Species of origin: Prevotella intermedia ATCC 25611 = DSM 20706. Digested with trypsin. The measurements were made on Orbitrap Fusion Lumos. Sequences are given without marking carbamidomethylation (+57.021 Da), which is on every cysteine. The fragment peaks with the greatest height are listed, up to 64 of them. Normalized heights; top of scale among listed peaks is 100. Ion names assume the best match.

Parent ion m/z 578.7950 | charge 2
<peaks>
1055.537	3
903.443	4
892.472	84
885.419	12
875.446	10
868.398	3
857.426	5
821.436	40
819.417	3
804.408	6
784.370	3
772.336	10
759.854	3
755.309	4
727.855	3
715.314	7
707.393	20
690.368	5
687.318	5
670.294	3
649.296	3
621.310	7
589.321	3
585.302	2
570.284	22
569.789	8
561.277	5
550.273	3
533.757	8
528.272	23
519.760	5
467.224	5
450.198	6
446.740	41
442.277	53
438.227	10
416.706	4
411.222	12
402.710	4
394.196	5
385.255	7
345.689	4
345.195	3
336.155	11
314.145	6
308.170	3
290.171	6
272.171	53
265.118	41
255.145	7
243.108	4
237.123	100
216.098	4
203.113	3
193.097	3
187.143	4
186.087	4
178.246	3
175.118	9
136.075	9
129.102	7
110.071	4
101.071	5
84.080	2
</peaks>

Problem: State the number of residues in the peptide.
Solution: Peptide length = 10 residues.

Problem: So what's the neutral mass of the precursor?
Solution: 1155.575 Da, i.e. (m/z − 1.00728) × 2.

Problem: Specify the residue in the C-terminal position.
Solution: Arginine, R.

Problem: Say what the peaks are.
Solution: y1 175.118 | y2 272.171 | y3 385.255 | y4 442.277 | y5 2+ 290.171 | y6 707.393 | y7 821.436 | y7 2+ 411.222 | y8 892.472 | y8 2+ 446.740 | y9 1055.537 | y9 2+ 528.272 | b2 265.118 | b3 336.155 | b4 450.198 | b6 715.314 | b7 772.336 | b8 885.419 | y2-NH3 255.145 | y6-NH3 690.368 | y6-NH3 2+ 345.689 | y7-NH3 804.408 | y7-NH3 2+ 402.710 | y8-NH3 875.446 | y8-NH3 2+ 438.227 | y9-NH3 2+ 519.760 | b7-NH3 755.309 | b8-NH3 868.398 | a2 237.123 | a6 687.318 | a8 857.426 | precursor-H2O 2+ 569.789 | precursor-NH3 2+ 570.284 | internal-AN 186.087 | internal-NQ 243.108 | internal-HGI 308.170 | internal-ANQ 314.145 | immonium Q 101.071 | immonium H 110.071 | immonium Y 136.075

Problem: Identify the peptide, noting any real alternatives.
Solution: {"TYANQHGIPR": "near certain"}